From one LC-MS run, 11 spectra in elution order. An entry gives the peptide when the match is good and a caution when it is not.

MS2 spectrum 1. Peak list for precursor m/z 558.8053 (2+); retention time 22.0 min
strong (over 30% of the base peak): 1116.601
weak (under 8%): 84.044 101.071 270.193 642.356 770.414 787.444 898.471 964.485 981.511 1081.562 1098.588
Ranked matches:
1. RLKEDQQTV | fairly confident, 90%
Formula: C46H81N15O17
Marked peaks: 84.044 (imm. E-H2O); 101.071 (imm. Q); 270.193 (b2); 642.356 (b5); 770.414 (b6); 898.471 (b7); 981.511 (b8-H2O); 1116.601 (precursor)

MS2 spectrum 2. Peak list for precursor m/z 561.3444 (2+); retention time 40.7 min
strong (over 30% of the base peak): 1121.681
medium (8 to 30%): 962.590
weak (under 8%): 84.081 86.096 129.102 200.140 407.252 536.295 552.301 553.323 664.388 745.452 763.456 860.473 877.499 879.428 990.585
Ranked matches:
1. RLHEKVNII | confident, 99%
Formula: C50H88N16O13
Marked peaks: 84.081 (imm. K-NH3); 86.096 (imm. L/I); 407.252 (b3); 536.295 (b4); 664.388 (b5); 745.452 (b6-H2O); 763.456 (b6); 860.473 (b7-NH3); 877.499 (b7); 962.590 (a8); 990.585 (b8); 1121.681 (precursor)

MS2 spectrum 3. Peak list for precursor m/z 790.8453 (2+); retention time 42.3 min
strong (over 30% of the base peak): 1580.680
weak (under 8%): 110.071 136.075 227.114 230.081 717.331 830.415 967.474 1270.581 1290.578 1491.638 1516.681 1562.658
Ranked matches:
1. YM[Oxidation]DTSHLFNTQHA | fairly confident, 90%
Formula: C68H97N19O23S
Marked peaks: 110.071 (imm. H); 136.075 (imm. Y); 227.114 (y2); 717.331 (y6); 830.415 (y7); 967.474 (y8); 1270.581 (y11); 1290.578 (b11-CH4SO); 1491.638 (b12); 1580.680 (precursor)

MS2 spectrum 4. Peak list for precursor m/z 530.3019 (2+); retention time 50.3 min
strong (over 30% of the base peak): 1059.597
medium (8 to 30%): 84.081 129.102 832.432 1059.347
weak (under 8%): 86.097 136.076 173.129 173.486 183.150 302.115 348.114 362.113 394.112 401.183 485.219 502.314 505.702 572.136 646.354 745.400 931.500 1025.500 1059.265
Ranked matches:
1. KVWDVIGRS | fairly confident, 90%
Formula: C48H78N14O13
Marked peaks: 84.081 (imm. K-NH3); 86.097 (imm. L/I); 646.354 (y6); 832.432 (y7); 931.500 (y8); 1059.597 (precursor)

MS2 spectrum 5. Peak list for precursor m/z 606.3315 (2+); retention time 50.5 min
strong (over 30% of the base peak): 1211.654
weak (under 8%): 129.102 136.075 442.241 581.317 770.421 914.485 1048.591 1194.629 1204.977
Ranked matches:
1. RVADRLYGVY | tentative, 60%
Marked peaks: 136.075 (imm. Y); 442.241 (b4); 581.317 (b5-NH3); 770.421 (y6); 914.485 (b8-NH3); 1211.654 (precursor)

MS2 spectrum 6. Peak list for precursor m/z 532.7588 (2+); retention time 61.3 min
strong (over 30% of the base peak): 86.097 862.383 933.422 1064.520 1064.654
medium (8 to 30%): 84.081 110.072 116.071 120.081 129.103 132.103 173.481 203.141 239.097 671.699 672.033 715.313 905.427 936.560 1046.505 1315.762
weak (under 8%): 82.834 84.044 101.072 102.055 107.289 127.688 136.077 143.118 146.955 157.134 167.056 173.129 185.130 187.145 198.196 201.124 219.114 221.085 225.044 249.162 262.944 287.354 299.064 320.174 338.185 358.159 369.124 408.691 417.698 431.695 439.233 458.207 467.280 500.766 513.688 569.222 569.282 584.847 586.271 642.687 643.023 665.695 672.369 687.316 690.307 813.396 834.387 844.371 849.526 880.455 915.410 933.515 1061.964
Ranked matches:
1. SLHTM[Oxidation]EFAL | confident, 99%
Formula: C47H73N11O15S
Marked peaks: 84.044 (imm. E-H2O); 86.097 (imm. L/I); 102.055 (imm. E); 110.072 (imm. H); 120.081 (imm. F); 132.103 (y1); 173.129 (a2); 185.130 (y2-H2O); 201.124 (b2); 203.141 (y2); 219.114 (internal-FA); 320.174 (b3-H2O); 338.185 (b3); 358.159 (b6^2); 431.695 (b7^2); 439.233 (b4); 458.207 (b8-H2O^2); 500.766 (precursor-CH4SO^2); 586.271 (b5); 687.316 (a6); 715.313 (b6); 834.387 (a7); 844.371 (b7-H2O); 862.383 (b7); 905.427 (a8); 915.410 (b8-H2O); 933.422 (b8); 1064.520 (precursor)

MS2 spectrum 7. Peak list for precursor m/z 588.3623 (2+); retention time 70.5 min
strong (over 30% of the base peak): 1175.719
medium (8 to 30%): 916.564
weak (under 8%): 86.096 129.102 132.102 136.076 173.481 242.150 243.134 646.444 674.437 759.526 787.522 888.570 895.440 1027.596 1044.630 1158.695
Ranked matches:
1. KLRLYLEQL | confident, 98%
Formula: C55H94N14O14
Marked peaks: 86.096 (imm. L/I); 132.102 (y1); 136.076 (imm. Y); 242.150 (y2-H2O); 243.134 (y2-NH3); 646.444 (a5); 674.437 (b5); 759.526 (a6); 787.522 (b6); 888.570 (a7); 916.564 (b7); 1027.596 (b8-NH3); 1044.630 (b8); 1175.719 (precursor)

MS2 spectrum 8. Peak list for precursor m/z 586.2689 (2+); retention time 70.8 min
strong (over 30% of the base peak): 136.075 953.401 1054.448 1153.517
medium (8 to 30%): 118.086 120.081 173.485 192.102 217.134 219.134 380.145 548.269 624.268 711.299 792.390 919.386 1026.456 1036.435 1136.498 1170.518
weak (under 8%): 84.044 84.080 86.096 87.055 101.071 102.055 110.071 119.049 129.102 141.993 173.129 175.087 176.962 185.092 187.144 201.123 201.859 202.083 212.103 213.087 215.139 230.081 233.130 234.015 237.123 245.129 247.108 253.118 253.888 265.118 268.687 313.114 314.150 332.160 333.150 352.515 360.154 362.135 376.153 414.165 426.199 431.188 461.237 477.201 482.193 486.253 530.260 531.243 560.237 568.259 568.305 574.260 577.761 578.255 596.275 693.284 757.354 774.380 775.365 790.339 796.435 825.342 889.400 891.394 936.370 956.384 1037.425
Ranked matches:
1. YTDPFSNQTV | confident, 99%
Formula: C52H74N12O19
Marked peaks: 84.044 (imm. Q-NH3); 87.055 (imm. N); 101.071 (imm. Q); 118.086 (y1); 120.081 (imm. F); 136.075 (imm. Y); 185.092 (internal-DP-CO); 201.123 (y2-H2O); 202.083 (internal-SN); 213.087 (internal-DP); 217.134 (internal-PF-CO); 219.134 (y2); 237.123 (a2); 245.129 (internal-PF); 247.108 (b2-H2O); 265.118 (b2); 314.150 (internal-PFS-H2O); 332.160 (internal-PFS); 360.154 (internal-DPF); 362.135 (b3-H2O); 380.145 (b3); 431.188 (internal-SNQT); 461.237 (y4); 477.201 (b4); 530.260 (y5-H2O); 531.243 (y5-NH3); 548.269 (y5); 574.260 (internal-PFSNQ); 596.275 (a5); 624.268 (b5); 693.284 (b6-H2O); 711.299 (b6); 774.380 (y7-H2O); 775.365 (y7-NH3); 792.390 (y7); 825.342 (b7); 889.400 (y8-H2O); 936.370 (b8-NH3); 953.401 (b8); 1026.456 (a9); 1036.435 (b9-H2O); 1037.425 (b9-NH3); 1054.448 (b9)

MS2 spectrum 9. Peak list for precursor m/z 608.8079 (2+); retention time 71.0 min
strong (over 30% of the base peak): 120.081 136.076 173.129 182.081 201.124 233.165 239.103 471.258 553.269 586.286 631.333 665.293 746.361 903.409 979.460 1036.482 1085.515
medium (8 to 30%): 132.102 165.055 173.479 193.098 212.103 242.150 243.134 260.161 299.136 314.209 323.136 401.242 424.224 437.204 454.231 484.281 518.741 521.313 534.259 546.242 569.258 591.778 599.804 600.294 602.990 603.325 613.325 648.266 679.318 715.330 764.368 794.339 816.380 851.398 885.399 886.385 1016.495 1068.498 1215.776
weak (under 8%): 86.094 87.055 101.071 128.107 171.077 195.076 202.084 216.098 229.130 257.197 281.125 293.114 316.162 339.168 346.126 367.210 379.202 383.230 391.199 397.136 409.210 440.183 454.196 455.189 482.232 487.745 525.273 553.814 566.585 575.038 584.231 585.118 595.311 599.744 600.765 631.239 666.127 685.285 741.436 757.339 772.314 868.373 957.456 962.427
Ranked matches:
1. SILSTEDPNQL | confident, 99%
Formula: C51H85N13O21
Marked peaks: 87.055 (imm. N); 101.071 (imm. Q); 132.102 (y1); 173.129 (a2); 201.124 (b2); 212.103 (internal-PN); 242.150 (y2-H2O); 243.134 (y2-NH3); 260.161 (y2); 314.209 (b3); 346.126 (internal-TED); 383.230 (b4-H2O); 401.242 (b4); 454.231 (y4-NH3); 455.189 (internal-DPNQ); 471.258 (y4); 484.281 (b5-H2O); 569.258 (y5-NH3); 586.286 (y5); 599.804 (precursor-H2O^2); 600.294 (precursor-NH3^2); 613.325 (b6-H2O); 631.333 (b6); 715.330 (y6); 746.361 (b7); 816.380 (y7); 885.399 (y8-H2O); 886.385 (y8-NH3); 903.409 (y8); 957.456 (b9); 1016.495 (y9); 1068.498 (b10-NH3); 1085.515 (b10)
Probably co-isolated: FLYEPNSQGY [z=2] - 182.081 (y1); 239.103 (y2); 424.224 (b3); 454.196 (y4); 553.269 (b4); 665.293 (y6); 764.368 (b6); 794.339 (y7); 851.398 (b7); 979.460 (b8); 1036.482 (b9)

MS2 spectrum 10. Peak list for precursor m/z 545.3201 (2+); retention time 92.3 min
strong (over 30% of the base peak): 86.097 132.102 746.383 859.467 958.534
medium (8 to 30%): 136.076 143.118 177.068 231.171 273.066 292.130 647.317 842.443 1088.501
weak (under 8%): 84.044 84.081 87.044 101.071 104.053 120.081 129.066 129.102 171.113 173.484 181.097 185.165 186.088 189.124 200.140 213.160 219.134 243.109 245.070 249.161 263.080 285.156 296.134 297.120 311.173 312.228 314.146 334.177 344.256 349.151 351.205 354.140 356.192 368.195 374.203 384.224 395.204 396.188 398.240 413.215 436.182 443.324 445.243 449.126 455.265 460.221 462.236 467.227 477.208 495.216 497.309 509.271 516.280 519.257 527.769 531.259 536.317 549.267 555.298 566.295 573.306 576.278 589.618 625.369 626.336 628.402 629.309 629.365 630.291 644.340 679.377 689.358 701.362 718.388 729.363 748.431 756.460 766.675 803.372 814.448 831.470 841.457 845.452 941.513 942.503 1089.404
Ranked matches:
1. GLYQGQVLVI | confident, 99%
Formula: C51H84N12O14
Marked peaks: 84.044 (imm. Q-NH3); 86.097 (imm. L/I); 101.071 (imm. Q); 132.102 (y1); 136.076 (imm. Y); 143.118 (a2); 171.113 (b2); 186.088 (internal-QG); 213.160 (y2-H2O); 231.171 (y2); 285.156 (internal-GQV); 292.130 (internal-YQ); 312.228 (internal-VLV); 314.146 (internal-QGQ); 334.177 (b3); 344.256 (y3); 349.151 (internal-YQG); 398.240 (internal-GQVL); 413.215 (internal-QGQV); 443.324 (y4); 462.236 (b4); 477.208 (internal-YQGQ); 519.257 (b5); 536.317 (precursor-H2O^2); 628.402 (y6); 629.309 (b6-H2O); 630.291 (b6-NH3); 647.317 (b6); 718.388 (a7); 729.363 (b7-NH3); 746.383 (b7); 756.460 (y7); 831.470 (a8); 841.457 (b8-H2O); 842.443 (b8-NH3); 859.467 (b8); 941.513 (b9-NH3); 958.534 (b9)

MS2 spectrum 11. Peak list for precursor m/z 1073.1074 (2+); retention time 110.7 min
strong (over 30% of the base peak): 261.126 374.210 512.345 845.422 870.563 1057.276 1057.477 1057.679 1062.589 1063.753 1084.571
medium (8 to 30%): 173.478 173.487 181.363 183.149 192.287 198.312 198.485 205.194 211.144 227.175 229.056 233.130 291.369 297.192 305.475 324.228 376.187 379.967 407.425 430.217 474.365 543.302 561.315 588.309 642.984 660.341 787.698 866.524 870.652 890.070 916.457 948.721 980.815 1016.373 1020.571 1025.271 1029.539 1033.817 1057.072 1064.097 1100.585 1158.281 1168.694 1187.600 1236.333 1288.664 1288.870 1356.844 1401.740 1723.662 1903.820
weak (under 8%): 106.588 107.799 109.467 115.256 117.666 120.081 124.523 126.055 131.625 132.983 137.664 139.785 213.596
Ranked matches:
1. SLFGLLLLTSALAGQRQGTQA | fairly confident, 90%
Formula: C95H161N27O29
Marked peaks: 120.081 (imm. F); 376.187 (y4); 660.341 (y6); 845.422 (y8); 916.457 (y9); 1020.571 (y20-H2O^2); 1029.539 (y10); 1064.097 (precursor-H2O^2); 1100.585 (y11); 1187.600 (y12); 1288.664 (y13); 1401.740 (y14)

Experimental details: Organism of origin: Homo sapiens. HLA-I complexes from SK-N-MC/HLA-A*02:01 cells were immunoprecipitated (bb7.2 then w6/32) and acid-eluted. Peptides were fractionated on monolithic C18 RP-HPLC into pools, then analysed label-free on an Orbitrap Fusion. No protease step here; the peptides were measured undigested. Instrument = Orbitrap Fusion.